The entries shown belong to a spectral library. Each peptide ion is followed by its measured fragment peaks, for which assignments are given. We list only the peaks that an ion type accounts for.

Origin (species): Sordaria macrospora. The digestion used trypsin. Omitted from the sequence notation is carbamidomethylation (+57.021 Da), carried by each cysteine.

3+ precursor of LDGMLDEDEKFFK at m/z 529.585
(120.081 16) (imm. F); (129.102 24) (y1-H2O); (130.086 12) (y1-NH3); (147.113 21) (y1); (161.074 22) (internal GM-CO); (173.055 4) (internal DG); (189.069 20) (internal GM); (201.123 42) (a2); (217.081 4) (internal DE-CO); (217.137 8) (internal ML-CO);
(229.118 41) (b2); (245.075 9) (internal DE); (245.131 4) (internal ML); (286.139 16) (b3); (294.180 18) (y2); (302.151 3) (internal GML); (304.095 30) (internal DGM); (341.182 5) (y5-NH3^2+); (360.103 4) (internal DED); (417.178 6) (b4);
(441.249 22) (y3); (462.724 2) (y7-H2O^2+); (473.187 2) (internal LDED); (489.143 6) (internal DEDE); (569.343 14) (y4); (585.785 10) (y9^2+); (651.303 2) (y10^2+); (679.817 3) (y11^2+); (680.377 2) (y5-H2O); (698.385 20) (y5);
(737.327 6) (y12^2+); (813.415 26) (y6); (924.438 9) (y7-H2O); (942.455 36) (y7); (1039.465 9) (y8-H2O); (1057.481 100) (y8); (1170.563 52) (y9)
Estimated confidence: firm, 99%

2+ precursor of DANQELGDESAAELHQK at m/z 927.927
(129.102 2) (y1-H2O); (147.112 3) (y1); (159.076 6) (a2); (187.071 11) (b2); (243.109 19) (internal NQ); (257.159 5) (y2-H2O); (258.109 9) (internal QE); (258.145 9) (y2-NH3); (266.124 7) (internal HQ); (275.170 9) (y2);
(283.103 4) (b3-H2O); (301.113 14) (b3); (371.193 3) (internal QEL); (372.152 11) (internal NQE); (412.143 8) (b4-NH3); (412.229 34) (y3); (429.171 20) (b4); (525.313 22) (y4); (540.206 5) (b5-H2O); (541.191 19) (b5-NH3);
(558.214 41) (b5); (671.301 8) (b6); (725.394 16) (y6); (796.433 12) (y7); (883.464 26) (y8); (994.486 7) (y9-H2O); (1012.502 26) (y9); (1127.538 19) (y10); (1184.551 100) (y11); (1280.614 9) (y12-NH3);
(1297.635 52) (y12); (1298.639 55) (y12 iso1); (1408.659 7) (y13-H2O); (1409.662 7) (y13-NH3); (1426.679 19) (y13); (1427.682 24) (y13 iso1); (1537.718 9) (y14-NH3)
Estimated confidence: firm, 99%

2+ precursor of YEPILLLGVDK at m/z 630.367
(102.055 7) (imm. E); (129.102 9) (y1-H2O); (130.086 3) (y1-NH3); (136.076 82) (imm. Y); (147.113 9) (y1); (183.149 70) (internal PI-CO); (199.180 8) (internal IL-CO); (211.144 42) (internal PI); (227.176 7) (internal IL); (262.141 12) (y2);
(265.117 78) (a2); (293.113 29) (b2); (324.228 26) (internal PIL); (385.210 3) (internal LGVD); (418.229 27) (y4); (437.311 16) (internal PILL); (484.312 33) (y9^2+); (531.315 32) (y5); (550.399 5) (internal PILLL); (607.416 12) (internal PILLLG);
(644.395 35) (y6); (757.479 100) (y7); (870.566 26) (y8); (967.620 85) (y9)
Estimated confidence: firm, 99%

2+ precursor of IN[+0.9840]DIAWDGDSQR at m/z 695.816
(157.133 3) (internal IA-CO); (175.119 9) (y1); (185.056 3) (internal DS-H2O); (185.128 6) (internal IA); (201.122 4) (a2); (203.064 2) (internal DS); (229.117 9) (b2); (231.060 9) (internal N[+0.9840]D); (258.124 3) (internal AW); (300.155 2) (internal DIA);
(303.176 2) (y2); (316.149 14) (a3); (326.133 2) (b3-H2O); (344.145 58) (b3); (371.207 1) (internal IAW); (390.209 31) (y3); (415.181 31) (internal N[+0.9840]DIA); (429.234 27) (a4); (457.228 5) (b4); (486.234 1) (internal DIAW);
(500.273 3) (a5); (505.234 2) (y4); (528.266 4) (b5); (545.231 2) (y5-NH3); (562.257 53) (y5); (660.256 2) (y6-NH3); (677.285 51) (y6); (829.366 2) (b7); (845.358 2) (y7-H2O); (846.342 2) (y7-NH3);
(863.364 97) (y7); (916.391 2) (y8-H2O); (917.368 2) (y8-NH3); (934.402 100) (y8); (1047.489 30) (y9); (1162.518 11) (y10); (1259.525 2) (y11-H2O); (1260.512 2) (y11-NH3); (1277.533 33) (y11)
Estimated confidence: firm, 99%